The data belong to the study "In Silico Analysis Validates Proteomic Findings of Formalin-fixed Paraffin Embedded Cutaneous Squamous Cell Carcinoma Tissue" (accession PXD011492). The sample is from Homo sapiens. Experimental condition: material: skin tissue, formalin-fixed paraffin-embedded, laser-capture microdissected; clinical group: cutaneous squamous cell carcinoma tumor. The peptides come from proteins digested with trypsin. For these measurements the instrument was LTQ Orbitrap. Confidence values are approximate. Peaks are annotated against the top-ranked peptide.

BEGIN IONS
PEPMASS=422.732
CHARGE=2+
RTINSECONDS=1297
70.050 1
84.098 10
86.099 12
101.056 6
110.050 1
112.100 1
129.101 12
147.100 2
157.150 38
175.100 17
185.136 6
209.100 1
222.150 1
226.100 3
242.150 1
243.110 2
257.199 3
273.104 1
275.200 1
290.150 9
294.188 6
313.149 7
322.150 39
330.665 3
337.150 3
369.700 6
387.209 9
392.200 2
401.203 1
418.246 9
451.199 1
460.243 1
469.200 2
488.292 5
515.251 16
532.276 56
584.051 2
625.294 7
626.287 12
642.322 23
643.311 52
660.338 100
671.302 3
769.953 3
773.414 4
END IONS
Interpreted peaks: Imm-L/I 86.099, y2 290.150, y5^2 330.665, y6^2 387.209, y3-17 401.203, y3 418.246, y4-17 515.251, y4 532.276, y5-18 642.322, y5-17 643.311, y5 660.338, y6 773.414
Call: AIQNKDR
P(correct): 99%
Molecular formula: C34H61N13O12
Theoretical neutral mass: 843.4563 Da
Share of listed intensity explained: 59%
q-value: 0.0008
Protein match: SERPINE1 mRNA-binding protein 1 (SERBP1, Q8NC51)
Residues: 295-301
Species: Homo sapiens
Precursor neutral mass: 843.449 Da
Residues whose order the peaks leave open: D6-R7